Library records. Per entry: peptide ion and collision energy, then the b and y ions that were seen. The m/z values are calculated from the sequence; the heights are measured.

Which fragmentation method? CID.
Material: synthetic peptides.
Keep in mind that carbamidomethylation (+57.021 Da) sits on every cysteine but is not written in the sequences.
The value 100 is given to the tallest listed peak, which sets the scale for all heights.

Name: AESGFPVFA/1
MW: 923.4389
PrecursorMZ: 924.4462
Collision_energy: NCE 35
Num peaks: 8
433.245 100 y4
492.209 10 b5
580.313 5 y5
589.262 3 b6
637.334 5 y6
688.330 67 b7
724.366 15 y7
835.398 73 b8

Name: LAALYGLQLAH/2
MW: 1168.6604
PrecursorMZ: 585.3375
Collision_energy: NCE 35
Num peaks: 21
185.128 10 b2
227.114 4 y2
256.166 24 b3
340.198 12 y3
369.250 19 b4
401.216 6 y7^2
457.758 2 y8^2
468.257 18 y4
493.277 20 y9^2
528.795 4 y10^2
532.313 46 b5
589.334 2 b6
638.362 96 y6
702.419 14 b7
801.425 100 y7
830.477 12 b8
914.509 18 y8
943.561 6 b9
985.547 28 y9
1014.598 7 b10
1056.584 3 y10

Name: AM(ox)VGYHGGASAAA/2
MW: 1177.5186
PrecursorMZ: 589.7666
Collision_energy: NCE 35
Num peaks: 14
219.080 2 b2
474.206 7 b10^2
480.730 7 y11^2
504.241 1 y7
509.724 45 b11^2
545.243 100 b12^2
554.248 4 y12^2
641.300 1 y8
675.292 1 b6
860.372 2 b9
861.385 5 y10
947.404 5 b10
960.453 4 y11
1018.441 16 b11

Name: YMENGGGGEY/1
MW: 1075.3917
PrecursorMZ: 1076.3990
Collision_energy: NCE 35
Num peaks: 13
424.154 6 b3
425.167 4 y4
482.188 4 y5
538.197 13 b4
539.210 24 y6
595.218 11 b5
652.240 13 b6
653.253 43 y7
709.261 11 b7
766.282 11 b8
782.295 52 y8
895.325 100 b9
913.336 9 y9

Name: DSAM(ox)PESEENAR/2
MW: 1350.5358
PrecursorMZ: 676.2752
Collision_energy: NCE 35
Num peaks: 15
274.103 5 b3
360.199 2 y3
421.139 27 b4
466.209 4 y8^2
489.242 3 y4
539.727 18 y9^2
575.246 5 y10^2
618.284 4 y5
618.762 2 y11^2
647.234 2 b6
705.316 6 y6
834.359 1 y7
863.309 1 b8
931.412 100 y8
1078.447 3 y9